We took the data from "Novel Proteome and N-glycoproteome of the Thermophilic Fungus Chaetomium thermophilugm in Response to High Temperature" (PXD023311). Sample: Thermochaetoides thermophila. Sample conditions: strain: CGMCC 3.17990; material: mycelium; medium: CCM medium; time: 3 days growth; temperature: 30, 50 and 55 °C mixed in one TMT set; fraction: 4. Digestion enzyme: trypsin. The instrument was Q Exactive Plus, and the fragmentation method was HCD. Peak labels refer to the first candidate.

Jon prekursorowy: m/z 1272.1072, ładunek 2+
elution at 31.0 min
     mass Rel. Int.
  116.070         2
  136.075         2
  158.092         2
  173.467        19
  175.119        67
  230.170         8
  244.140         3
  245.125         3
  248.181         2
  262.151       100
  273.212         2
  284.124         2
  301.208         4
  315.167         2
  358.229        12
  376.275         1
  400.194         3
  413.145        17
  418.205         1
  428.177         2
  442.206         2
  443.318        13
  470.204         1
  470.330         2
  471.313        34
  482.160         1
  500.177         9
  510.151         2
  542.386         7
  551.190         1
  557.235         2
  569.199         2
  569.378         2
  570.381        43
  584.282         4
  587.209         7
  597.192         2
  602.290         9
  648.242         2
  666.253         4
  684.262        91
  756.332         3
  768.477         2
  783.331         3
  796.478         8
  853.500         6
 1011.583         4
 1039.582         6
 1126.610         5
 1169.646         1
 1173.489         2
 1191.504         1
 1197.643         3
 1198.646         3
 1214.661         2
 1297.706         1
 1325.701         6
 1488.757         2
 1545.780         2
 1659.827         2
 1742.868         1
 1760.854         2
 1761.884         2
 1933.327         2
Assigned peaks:
ion	m/z
y1	175.119
y2	262.151
y3	413.145
y4	500.177
y5	587.209
y6	684.262
y7	783.331
b1	301.208
b2	358.229
b3	471.313
b4	570.381
b6	796.478
b7	853.500
b8	1039.582
b9	1126.610
b10	1197.643
b11	1325.701
b12	1488.757
b13	1545.780
b14	1659.827
y1-NH3	158.092
y2-H2O	244.140
y2-NH3	245.125
y5-H2O	569.199
y6-H2O	666.253
b15-H2O	1742.868
a1	273.212
a3	443.318
a4	542.386
a6	768.477
a8	1011.583
a10	1169.646
a11	1297.706
PEG internal	284.124
NTV internal	315.167
PEGW internal	470.204
PSSC(+47.98)S internal	510.151
PEGWS internal	557.235
Imm-Y	136.075
tag ion	230.170
b10 isotope	1198.646
First choice: (+229.16)-AGIVPEGWSAQYGNTVPSSC(+47.98)SR
How sure: probable
Could also be: none found
Modifications: a TMT 6/10/11-plex tag on the N-terminus and trioxidation on C20 | Formula: C105[13C]4H168N29[15N]O38S | Calculated monoisotopic mass: 2542.1961 Da | Precursor mass error: +1.5 ppm | Intensity explained: 88% | Bonds covered: 20 of 21 | Source protein: Glucoamylase (CTHT_0002240, G0RZA2) | Taxon: Chaetomium thermophilum | Neutral mass: 2542.200 Da | Stretches of unproven order: P5-E6